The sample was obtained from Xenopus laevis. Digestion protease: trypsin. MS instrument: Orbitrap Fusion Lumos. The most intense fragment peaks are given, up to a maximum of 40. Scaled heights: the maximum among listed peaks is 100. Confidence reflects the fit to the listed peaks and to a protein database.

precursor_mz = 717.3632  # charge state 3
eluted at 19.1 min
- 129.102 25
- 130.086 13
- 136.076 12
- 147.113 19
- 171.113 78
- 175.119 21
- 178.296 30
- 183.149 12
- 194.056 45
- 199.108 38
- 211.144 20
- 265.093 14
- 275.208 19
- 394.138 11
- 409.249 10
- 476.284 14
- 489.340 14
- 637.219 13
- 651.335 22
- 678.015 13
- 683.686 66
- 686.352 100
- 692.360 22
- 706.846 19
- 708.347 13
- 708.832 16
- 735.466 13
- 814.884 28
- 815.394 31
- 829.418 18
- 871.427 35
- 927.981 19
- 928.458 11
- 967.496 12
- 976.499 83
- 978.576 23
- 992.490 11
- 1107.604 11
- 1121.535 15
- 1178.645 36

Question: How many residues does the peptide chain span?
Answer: Length: 18 residues.

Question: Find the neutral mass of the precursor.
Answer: The calculation (m/z − 1.00728) × 3 returns 2149.068 Da.

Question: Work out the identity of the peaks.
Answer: Y immonium (136.076) | a2 (171.113) | y1 (175.119) | int PL-CO (183.149) | b2 (199.108) | int PL (211.144) | b4 (409.249) | y4 (476.284) | y16+++ (651.335) | y17+++ (683.686) | y6 (692.360) | y11++ (706.846) | y13++ (814.884) | y7 (829.418) | y14++ (871.427) | y16-H2O++ (967.496) | y16++ (976.499) | y8 (992.490) | y9 (1121.535)

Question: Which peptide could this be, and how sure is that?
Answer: TPPLITDYKEYHTDTTVR
Probability correct: 0.99